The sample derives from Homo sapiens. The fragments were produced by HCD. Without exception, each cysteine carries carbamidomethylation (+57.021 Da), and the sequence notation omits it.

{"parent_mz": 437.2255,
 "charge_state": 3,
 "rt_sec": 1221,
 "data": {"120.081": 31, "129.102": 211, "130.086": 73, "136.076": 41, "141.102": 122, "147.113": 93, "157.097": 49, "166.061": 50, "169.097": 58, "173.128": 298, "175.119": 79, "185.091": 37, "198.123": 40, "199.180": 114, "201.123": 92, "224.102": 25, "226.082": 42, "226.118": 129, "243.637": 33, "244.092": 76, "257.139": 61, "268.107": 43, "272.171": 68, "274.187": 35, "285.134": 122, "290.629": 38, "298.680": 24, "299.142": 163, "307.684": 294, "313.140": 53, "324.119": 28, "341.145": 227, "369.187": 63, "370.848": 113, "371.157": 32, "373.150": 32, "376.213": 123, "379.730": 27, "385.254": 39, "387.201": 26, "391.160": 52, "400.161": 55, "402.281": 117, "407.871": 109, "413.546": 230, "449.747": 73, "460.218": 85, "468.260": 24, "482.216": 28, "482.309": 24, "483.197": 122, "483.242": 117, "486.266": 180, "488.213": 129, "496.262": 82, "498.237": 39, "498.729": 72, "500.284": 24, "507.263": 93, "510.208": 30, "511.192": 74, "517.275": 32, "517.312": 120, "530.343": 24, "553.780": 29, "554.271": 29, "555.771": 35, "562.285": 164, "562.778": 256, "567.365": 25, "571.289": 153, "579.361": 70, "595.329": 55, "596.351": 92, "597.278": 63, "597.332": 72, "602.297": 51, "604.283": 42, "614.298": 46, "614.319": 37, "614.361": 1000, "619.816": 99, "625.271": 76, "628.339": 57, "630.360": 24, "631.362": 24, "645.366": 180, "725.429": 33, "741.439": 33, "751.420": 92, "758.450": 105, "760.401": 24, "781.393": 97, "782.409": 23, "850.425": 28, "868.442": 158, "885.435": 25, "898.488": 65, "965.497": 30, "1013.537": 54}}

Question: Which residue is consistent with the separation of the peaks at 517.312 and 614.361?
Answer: A difference of 97.049 is observed; it matches proline (P), residue mass 97.053.

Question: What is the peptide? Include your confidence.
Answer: APQDFHPDRVK, 99%

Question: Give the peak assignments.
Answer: 120.08 is immonium F; 129.10 is y1-H2O; 130.09 is y1-NH3; 141.10 is a2; 147.11 is y1; 169.10 is b2; 298.68 is y5-H2O^2+; 307.68 is y5^2+; 341.15 is int(PQD); 369.19 is int(PDR); 376.21 is y6^2+; 385.25 is y3-NH3; 391.16 is int(QDF); 400.16 is int(DFH); 402.28 is y3; 413.55 is y10^3+; 449.75 is y7^2+; 488.21 is int(PQDF); 500.28 is y4-NH3; 507.26 is y8^2+; 517.31 is y4; 562.29 is y9-H2O^2+; 562.78 is y9-NH3^2+; 571.29 is y9^2+; 596.35 is y5-H2O; 597.33 is y5-NH3; 614.36 is y5; 619.82 is y10^2+; 625.27 is int(PQDFH); 751.42 is y6; 898.49 is y7